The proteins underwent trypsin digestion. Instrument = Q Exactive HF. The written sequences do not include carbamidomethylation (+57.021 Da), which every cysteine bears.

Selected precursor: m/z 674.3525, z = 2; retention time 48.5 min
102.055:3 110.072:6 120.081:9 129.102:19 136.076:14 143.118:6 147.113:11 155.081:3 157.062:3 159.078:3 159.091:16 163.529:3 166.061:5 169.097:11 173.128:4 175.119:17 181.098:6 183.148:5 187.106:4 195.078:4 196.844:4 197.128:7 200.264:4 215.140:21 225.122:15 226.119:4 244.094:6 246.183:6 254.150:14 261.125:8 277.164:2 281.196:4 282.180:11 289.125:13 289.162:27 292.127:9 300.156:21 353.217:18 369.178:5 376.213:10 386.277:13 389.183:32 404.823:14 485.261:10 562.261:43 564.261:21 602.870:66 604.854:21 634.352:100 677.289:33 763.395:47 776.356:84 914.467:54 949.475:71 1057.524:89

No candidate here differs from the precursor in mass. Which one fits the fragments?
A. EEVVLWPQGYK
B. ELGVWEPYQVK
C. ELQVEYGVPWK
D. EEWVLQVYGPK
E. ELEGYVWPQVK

Candidate B. Matching b and y ions: 1 for A, 6 for B, 1 for C, 1 for D and 2 for E.

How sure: 99%
Ion assignments: 147.113 = y1; 246.183 = y2; 634.352 = y5; 763.395 = y6; 949.475 = y7; 300.156 = b3; 129.102 = y1-H2O; 225.122 = b2-H2O; 102.055 = a1; 215.140 = a2; 389.183 = int. PYQ; 136.076 = immonium Y; 159.091 = immonium W